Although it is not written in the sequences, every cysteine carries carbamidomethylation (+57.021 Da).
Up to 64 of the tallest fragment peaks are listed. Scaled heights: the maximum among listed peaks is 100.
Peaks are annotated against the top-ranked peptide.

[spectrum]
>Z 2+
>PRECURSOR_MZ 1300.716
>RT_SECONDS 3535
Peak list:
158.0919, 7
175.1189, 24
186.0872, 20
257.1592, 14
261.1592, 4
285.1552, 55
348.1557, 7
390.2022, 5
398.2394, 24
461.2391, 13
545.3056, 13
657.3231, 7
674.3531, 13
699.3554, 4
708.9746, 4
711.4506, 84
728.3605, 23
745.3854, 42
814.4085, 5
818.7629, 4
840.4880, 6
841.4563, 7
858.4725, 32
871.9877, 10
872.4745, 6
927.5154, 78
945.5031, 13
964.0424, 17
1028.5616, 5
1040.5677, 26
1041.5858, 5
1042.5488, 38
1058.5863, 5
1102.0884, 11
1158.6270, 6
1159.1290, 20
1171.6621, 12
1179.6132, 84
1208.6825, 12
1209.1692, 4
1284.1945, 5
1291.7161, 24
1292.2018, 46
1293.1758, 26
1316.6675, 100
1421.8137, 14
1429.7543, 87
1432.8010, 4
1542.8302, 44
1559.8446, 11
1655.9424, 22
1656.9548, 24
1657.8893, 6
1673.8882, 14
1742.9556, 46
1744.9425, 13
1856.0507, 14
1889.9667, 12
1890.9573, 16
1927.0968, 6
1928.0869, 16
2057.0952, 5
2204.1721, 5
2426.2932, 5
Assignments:
175.1189	y1 +R
711.4506	y6
840.4880	y7 +E
927.5154	y8 +S
1042.5488	y9 +D
1179.6132	y10 +H
1316.6675	y11 +H
1429.7543	y12 +I
1542.8302	y13 +I
1655.9424	y14 +L
1742.9556	y15 +S
871.9877	y15 2+
1856.0507	y16 +I
1927.0968	y17 +A
964.0424	y17 2+
1028.5616	y18 2+ +E
1102.0884	y19 2+ +F
1158.6270	y20 2+ +L
186.0872	b2 +NA
285.1552	b3 +V
398.2394	b4 +L
545.3056	b5 +F
674.3531	b6 +E
745.3854	b7 +A
858.4725	b8 +I
945.5031	b9 +S
1058.5863	b10 +L
1171.6621	b11 +I
1421.8137	b13 +IH
1673.8882	b15 +HD
1889.9667	b17 +SE
2426.2932	b22
657.3231	b6-NH3
728.3605	b7-NH3
841.4563	b8-NH3
1040.5677	b10-H2O
158.0919	a2
257.1592	a3
1291.7161	precursor-H2O 2+
1292.2018	precursor-NH3 2+
261.1592	LF internal
348.1557	FEA internal
390.2022	LFE internal
461.2391	LFEA internal
1656.9548	y14 isotope
1890.9573	b17 isotope
Ranking:
#1 NAVLFEAISLIIHHDSEPNLLVR, 0.99
Mods: none; Formula: C118H190N32O34; Calculated mass: 2599.4122 Da; Explained intensity: 88%; Cleavages seen: 17 of 22; Protein: AP-2 complex subunit alpha-2 (AP2A2, O94973); Position in protein: 306-328; Measured neutral mass: 2599.417 Da

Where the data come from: Origin (species): Homo sapiens. The digesting enzyme was trypsin. Fragmentation mode: HCD.